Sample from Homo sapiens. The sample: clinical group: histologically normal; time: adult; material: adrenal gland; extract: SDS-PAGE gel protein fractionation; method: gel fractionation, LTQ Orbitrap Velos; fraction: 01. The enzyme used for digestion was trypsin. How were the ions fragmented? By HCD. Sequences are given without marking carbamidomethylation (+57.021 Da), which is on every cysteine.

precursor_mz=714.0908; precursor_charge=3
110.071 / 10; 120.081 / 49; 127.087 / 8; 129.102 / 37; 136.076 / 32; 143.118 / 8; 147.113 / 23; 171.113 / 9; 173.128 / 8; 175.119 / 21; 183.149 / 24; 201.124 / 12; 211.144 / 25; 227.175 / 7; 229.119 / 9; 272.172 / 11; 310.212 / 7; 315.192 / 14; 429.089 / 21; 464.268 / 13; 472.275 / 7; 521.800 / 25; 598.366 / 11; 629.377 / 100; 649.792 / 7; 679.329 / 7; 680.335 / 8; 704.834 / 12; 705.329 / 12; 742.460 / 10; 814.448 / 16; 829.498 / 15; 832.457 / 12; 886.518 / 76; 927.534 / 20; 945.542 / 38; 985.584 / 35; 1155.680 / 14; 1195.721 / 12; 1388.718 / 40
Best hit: (carb)-YPKSLLSLPLVGSLPFLPR
Conf.: almost certain, 99%
Other candidates: -
PTMs: carbamylation on the N-terminus
Chemical formula: C103H166N24O25
Monoisotopic mass: 2139.2456 Da
Share of listed intensity explained: 74%
Backbone bonds with an ion: 10 of 18
Protein match: Steroid 17-alpha-hydroxylase/17,20 lyase (CYP17A1, P05093)
Taxon: Homo sapiens
Residues whose order the peaks leave open: Y1-S7, P15-L17
Matched peaks:
ion	m/z
F immonium	120.08
Y immonium	136.08
int SL-CO	173.13
y1	175.12
int LP-CO	183.15
int SL	201.12
int LP	211.14
int LL	227.18
y2	272.17
int PLV	310.21
y5++	315.19
b8-H2O++	464.27
b9++	521.80
y11++	598.37
y5	629.38
y6	742.46
b7-H2O	814.45
y7	829.50
b7	832.46
y8	886.52
b8-H2O	927.53
b8	945.54
y9	985.58
b10	1155.68
y11	1195.72